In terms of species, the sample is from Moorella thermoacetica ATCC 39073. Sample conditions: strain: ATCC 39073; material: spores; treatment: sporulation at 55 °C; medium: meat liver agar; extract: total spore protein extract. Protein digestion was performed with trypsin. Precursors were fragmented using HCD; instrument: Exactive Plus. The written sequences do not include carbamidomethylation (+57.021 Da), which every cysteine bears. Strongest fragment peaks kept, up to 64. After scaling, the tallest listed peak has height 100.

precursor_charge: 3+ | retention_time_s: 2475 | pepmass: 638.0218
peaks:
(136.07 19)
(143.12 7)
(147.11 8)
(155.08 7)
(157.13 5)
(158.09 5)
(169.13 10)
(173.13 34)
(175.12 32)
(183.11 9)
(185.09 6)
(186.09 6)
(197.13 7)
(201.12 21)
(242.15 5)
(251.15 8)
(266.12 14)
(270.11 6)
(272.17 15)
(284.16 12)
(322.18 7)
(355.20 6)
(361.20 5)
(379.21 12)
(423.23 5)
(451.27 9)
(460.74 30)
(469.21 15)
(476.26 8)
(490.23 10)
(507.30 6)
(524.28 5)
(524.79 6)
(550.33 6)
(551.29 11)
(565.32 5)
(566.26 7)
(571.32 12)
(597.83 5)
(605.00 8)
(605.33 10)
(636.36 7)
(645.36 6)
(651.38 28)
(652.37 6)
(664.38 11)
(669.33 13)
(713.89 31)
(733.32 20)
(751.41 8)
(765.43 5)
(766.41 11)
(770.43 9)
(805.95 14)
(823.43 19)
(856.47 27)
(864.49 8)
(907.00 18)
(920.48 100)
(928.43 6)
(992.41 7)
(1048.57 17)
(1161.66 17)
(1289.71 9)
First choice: VTTALHQLKPGDTVYLR
Est. probability: 90%
Elemental formula: C86H142N24O25
Theoretical neutral mass: 1911.0578 Da
Error: -7.4 ppm
Share of listed intensity explained: 76%
Backbone bonds with an ion: 15 of 16
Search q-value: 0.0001
Explained peaks:
- 920.48: y8
- 173.13: a2
- 175.12: y1
- 713.89: y12(2+)
- 460.74: y8(2+)
- 651.38: y5
- 856.47: y15(2+)
- 201.12: b2
- 823.43: y7
- 136.07: imm(Y)
- 907.00: y16(2+)
- 1048.57: y9
- 1161.66: y10
- 266.12: internal HQ
- 805.95: y14(2+)
- 379.21: internal LHQ
- 284.16: b3-H2O
- 571.32: y15(3+)
- 766.41: y6
- 605.33: b6-H2O
- 451.27: y3
- 183.11: b2-H2O
- 770.43: y13(2+)
- 1289.71: y11
- 751.41: b7
- 251.15: internal LH
- 605.00: y16(3+)
- 864.49: b8
- 636.36: y11-H2O(2+)
- 155.08: internal PG
- 322.18: internal ALH
- 507.30: internal HQLK
- 270.11: internal PGD
- 355.20: b4-H2O
- 550.33: y4
- 645.36: y11(2+)
- 524.79: y9(2+)
- 565.32: b11-NH3(2+)
- 242.15: internal QL
- 158.09: y1-NH3
- 423.23: internal TALH